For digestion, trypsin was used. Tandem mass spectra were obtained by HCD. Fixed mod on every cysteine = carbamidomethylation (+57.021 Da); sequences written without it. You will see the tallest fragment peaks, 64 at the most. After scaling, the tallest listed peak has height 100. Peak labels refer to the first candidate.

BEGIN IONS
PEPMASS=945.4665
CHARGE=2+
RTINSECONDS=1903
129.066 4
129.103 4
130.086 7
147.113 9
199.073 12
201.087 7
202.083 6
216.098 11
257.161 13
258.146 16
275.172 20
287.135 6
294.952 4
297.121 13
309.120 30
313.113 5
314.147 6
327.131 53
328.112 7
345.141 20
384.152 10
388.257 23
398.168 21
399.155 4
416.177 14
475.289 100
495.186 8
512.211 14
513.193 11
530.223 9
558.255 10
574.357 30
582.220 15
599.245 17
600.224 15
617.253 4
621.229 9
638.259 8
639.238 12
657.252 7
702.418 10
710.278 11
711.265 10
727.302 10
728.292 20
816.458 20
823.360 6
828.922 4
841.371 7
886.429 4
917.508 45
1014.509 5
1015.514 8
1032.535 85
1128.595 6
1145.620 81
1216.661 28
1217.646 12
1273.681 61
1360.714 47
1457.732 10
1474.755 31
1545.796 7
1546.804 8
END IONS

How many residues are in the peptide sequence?
18 residues in total.

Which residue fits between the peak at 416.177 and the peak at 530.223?
For a gap of 114.046, the match is asparagine (N), with residue mass 114.043.

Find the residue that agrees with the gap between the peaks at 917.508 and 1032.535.
The spacing comes out at 115.027. That corresponds to aspartate (D), residue mass 115.027.

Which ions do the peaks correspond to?
y1 +K = 147.11, y2 +Q = 275.17, y3 +L = 388.26, y4 +S = 475.29, y5 +V = 574.36, y6 +Q = 702.42, y7 +N = 816.46, y8 +T = 917.51, y9 +D = 1032.54, y10 +L = 1145.62, y11 +A = 1216.66, y12 +G = 1273.68, y13 +S = 1360.71, y14 +N = 1474.76, y15 +A = 1545.80, b3 +ESQ = 345.14, b4 +A = 416.18, b5 +N = 530.22, b6 +S = 617.25, y1-H2O = 129.10, y1-NH3 = 130.09, y2-H2O = 257.16, y2-NH3 = 258.15, y9-NH3 = 1015.51, y10-NH3 = 1128.60, y14-NH3 = 1457.73, y16-NH3^2 = 828.92, b2-H2O = 199.07, b3-H2O = 327.13, b3-NH3 = 328.11, b4-H2O = 398.17, b4-NH3 = 399.16, b5-H2O = 512.21, b5-NH3 = 513.19, b6-H2O = 599.25, b6-NH3 = 600.22, b7-NH3 = 657.25, b8-H2O = 727.30, b8-NH3 = 728.29, b9-NH3 = 841.37, GA internal = 129.07, NS internal = 202.08, SQ internal = 216.10, SQA internal = 287.14, QAN internal = 314.15, y15 M+1 = 1546.80

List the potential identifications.
ESQANSGALDTNQVSLQK
Chance of being right: 0.99

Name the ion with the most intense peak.
m/z 475.289, ion y4, the last 4 residues (SLQK), charge 1+.

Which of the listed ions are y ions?
y1, y2, y3, y4, y5, y6, y7, y8, y9, y10, y11, y12, y13, y14 and y15.

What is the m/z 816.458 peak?
That peak, m/z 816.458, is y7: the last 7 residues (NQVSLQK), charge 1+.

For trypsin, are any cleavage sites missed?
None were missed.